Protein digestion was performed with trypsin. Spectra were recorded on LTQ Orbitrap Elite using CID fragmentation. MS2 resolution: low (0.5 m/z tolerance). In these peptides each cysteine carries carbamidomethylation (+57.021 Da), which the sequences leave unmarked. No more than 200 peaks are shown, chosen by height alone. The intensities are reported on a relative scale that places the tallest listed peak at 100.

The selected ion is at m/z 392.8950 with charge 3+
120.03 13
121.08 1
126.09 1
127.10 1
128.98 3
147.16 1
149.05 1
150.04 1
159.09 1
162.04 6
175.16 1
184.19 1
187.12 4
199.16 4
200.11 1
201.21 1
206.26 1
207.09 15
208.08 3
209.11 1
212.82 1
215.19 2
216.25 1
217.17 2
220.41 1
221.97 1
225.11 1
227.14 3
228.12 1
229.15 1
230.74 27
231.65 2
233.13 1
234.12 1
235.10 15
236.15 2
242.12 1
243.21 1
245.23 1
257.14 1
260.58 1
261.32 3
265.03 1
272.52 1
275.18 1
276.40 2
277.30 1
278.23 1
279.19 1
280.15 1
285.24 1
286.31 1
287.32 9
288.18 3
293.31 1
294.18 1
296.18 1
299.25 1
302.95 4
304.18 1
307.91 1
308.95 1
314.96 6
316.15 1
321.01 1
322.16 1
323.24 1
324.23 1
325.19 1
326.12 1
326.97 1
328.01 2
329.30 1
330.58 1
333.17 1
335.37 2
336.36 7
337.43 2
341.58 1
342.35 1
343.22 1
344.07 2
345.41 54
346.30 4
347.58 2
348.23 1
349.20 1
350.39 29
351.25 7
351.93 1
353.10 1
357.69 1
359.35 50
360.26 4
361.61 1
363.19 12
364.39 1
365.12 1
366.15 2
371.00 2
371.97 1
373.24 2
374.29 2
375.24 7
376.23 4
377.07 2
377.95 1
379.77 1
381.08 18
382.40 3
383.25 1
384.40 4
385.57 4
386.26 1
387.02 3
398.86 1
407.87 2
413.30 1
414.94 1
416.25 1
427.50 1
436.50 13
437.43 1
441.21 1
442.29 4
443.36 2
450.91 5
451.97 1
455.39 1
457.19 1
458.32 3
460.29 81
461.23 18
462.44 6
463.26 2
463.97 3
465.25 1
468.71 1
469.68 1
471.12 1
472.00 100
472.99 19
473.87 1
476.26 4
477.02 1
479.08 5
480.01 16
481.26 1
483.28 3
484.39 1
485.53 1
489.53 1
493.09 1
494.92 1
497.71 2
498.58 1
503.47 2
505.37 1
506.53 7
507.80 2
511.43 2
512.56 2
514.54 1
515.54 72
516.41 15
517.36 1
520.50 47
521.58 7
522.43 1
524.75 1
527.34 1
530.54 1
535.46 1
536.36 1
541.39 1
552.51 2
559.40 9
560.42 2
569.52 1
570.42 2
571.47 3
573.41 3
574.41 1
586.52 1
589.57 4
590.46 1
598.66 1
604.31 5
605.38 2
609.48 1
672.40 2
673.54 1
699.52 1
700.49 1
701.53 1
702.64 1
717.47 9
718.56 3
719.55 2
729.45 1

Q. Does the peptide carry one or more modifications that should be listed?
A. No modification to report.

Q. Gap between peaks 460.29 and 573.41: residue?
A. A gap of 113.12 fits leucine or isoleucine (L/I), residue mass 113.08.

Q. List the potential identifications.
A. FIAQLQTSIR
Chance of being right: 99%

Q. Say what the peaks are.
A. 120.03 = Imm-F | 230.74 = b4++ | 287.32 = b5++ | 350.39 = y6-H2O++ | 359.35 = y6++ | 375.24 = y3 | 436.50 = b8-H2O++ | 442.29 = b4-H2O | 460.29 = b4 | 461.23 = b4 13C | 476.26 = y4 | 515.54 = y9++ | 573.41 = b5 | 574.41 = b5 13C | 604.31 = y5 | 605.38 = y5 13C | 717.47 = y6 | 718.56 = y6 13C

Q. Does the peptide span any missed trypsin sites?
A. Zero missed sites.

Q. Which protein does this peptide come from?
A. Polyamine-modulated factor 1 (PMF1, Q6P1K2), residues 80 to 89.

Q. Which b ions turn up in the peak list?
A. b4 and b5.